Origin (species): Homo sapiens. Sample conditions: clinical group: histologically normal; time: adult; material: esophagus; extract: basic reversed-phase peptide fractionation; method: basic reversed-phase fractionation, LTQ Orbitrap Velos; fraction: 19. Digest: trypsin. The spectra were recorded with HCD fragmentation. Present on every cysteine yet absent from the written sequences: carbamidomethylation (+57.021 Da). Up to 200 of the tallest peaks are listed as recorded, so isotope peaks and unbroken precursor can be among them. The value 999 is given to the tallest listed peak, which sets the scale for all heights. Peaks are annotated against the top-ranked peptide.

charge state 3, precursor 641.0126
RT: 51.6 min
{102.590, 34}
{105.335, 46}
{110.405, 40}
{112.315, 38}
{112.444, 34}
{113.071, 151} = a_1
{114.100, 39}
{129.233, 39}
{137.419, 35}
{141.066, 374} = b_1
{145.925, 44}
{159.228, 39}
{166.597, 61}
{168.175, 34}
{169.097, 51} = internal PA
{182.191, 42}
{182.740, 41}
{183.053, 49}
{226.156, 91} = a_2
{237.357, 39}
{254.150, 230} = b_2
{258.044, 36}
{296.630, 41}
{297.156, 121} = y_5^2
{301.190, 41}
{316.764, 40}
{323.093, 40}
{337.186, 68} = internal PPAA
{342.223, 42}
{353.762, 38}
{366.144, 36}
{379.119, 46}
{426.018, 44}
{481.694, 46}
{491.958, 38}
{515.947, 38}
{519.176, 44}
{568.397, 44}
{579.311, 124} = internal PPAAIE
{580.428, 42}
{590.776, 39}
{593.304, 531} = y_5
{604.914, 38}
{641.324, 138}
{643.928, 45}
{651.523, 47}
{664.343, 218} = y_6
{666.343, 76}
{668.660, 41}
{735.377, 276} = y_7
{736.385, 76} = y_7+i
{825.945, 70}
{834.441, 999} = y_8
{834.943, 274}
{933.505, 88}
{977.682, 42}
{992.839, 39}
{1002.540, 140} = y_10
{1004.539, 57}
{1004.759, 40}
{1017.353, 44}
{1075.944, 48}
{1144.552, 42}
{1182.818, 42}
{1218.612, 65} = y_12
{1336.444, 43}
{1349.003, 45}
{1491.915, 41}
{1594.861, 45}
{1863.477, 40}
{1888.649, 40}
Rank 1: (carb)-PLPPAAIESPAVAAPAYSR 0.99
PTMs: carbamylation on the N-terminus
Formula: C87H137N23O26
Monoisotopic mass: 1920.0105 Da
Error: +2.8 ppm
Explained intensity: 56%
Bonds covered: 8 of 18
Protein's organism: Homo sapiens